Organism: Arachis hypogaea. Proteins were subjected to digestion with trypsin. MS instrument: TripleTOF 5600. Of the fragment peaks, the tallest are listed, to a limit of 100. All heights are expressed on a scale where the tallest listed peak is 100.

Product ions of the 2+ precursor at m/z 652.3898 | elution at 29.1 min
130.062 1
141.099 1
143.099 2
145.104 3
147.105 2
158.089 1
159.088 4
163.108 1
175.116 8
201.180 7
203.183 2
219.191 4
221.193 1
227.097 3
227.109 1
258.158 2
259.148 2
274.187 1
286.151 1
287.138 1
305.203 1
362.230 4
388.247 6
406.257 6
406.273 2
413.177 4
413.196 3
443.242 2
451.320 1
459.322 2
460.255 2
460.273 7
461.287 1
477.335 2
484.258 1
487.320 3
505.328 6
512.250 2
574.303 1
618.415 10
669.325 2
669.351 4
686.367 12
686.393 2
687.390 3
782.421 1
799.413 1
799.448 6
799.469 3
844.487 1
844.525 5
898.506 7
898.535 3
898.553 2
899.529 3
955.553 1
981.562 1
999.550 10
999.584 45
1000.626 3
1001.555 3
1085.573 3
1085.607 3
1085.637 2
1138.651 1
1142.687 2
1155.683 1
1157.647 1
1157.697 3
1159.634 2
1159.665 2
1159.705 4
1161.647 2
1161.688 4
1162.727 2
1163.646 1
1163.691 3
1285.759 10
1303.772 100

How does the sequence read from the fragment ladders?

Given a precursor m/z of 652.3898 and a charge of 2+, the neutral mass equals 1302.765 Da.

Beginning at water plus a proton (19.018), read the y ions from the C-terminus:
y1 175.116: +156.098 = R
y2 274.187: +99.071 = V
y3 460.273: +186.086 = W
y5 686.367: +226.094 = a gap that may be E + P (this step gives no order)
y6 799.448: +113.081 = L/I
y7 898.506: +99.058 = V
Intact peptide (MH+) less the final y ion: 405.27 = T with the terminal +304.21

Here is the b series, read from the N-terminus and starting from a proton (1.007):
b1 406.257: +405.250 = T with the terminal +304.21
b2 505.328: +99.071 = V
b3 618.415: +113.087 = L/I

So far the sequence reads (itraq8)-TVL[226.094]WVR, with masses in place of the unread parts. Each L may be isoleucine.

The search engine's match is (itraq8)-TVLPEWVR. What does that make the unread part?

226.094 = PE (calculated 226.095)
Peptide mass: 1302.760 Da (calculated).

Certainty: very high, 99%
Marked peaks:
precursor: 1303.77
y5: 686.37
b3: 618.42
y1: 175.12
y7: 898.51
y3: 460.27
b1: 406.26
b2: 505.33
y6: 799.45
b2-H2O: 487.32
y3-NH3: 443.24
y5-NH3: 669.33
a2: 477.34
y6-NH3: 782.42
y4-H2O²⁺: 286.15
y2: 274.19